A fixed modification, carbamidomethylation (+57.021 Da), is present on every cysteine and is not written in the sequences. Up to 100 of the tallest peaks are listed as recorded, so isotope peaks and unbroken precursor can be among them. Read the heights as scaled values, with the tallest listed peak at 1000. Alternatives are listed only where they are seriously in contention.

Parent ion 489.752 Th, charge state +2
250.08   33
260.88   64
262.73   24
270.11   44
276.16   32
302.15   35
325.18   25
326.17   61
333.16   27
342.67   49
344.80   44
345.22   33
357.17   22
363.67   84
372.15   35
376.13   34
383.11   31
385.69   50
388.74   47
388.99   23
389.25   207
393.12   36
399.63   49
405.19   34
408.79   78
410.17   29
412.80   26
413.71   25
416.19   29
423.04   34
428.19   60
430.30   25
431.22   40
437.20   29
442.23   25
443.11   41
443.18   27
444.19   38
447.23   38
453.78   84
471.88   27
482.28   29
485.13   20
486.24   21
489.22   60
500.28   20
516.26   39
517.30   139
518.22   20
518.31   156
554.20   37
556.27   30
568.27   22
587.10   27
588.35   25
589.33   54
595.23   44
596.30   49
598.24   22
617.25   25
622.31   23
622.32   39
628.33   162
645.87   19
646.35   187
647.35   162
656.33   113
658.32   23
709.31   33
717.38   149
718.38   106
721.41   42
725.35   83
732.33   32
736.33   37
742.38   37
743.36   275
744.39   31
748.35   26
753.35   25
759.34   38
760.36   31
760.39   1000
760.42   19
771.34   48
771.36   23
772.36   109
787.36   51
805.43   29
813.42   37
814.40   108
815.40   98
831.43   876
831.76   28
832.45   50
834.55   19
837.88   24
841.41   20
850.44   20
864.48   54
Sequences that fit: {"FANEQLTR": "confident, 99%"}
Molecular formula: C42H67N13O14 | Bond coverage: 6 of 7 | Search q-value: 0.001 | From protein: MICOS complex subunit MIC19 (CHCHD3, Q5E9D3) | Residues: 97-104 | Species: Bos taurus | Observed mass: 977.489 Da | Termini: one end was not made by the enzyme | Stretches of unproven order: T7-R8
Assigned peaks: 276.16 y2 | 333.16 b3 | 389.25 y3 | 443.18 int(ANEQ) | 444.19 b4-H2O | 500.28 y4-NH3 | 517.30 y4 | 628.33 y5-H2O | 646.35 y5 | 742.38 y6-H2O | 743.36 y6-NH3 | 760.39 y6 | 787.36 b7-NH3 | 813.42 y7-H2O | 814.40 y7-NH3 | 815.40 y7-NH3 iso1 | 831.43 y7

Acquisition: Sample species: Bos taurus. Conditions of this sample: material: pool of 4 embryos; time: 4-6 cell stage. Proteins were proteolysed with trypsin. Data were collected on timsTOF.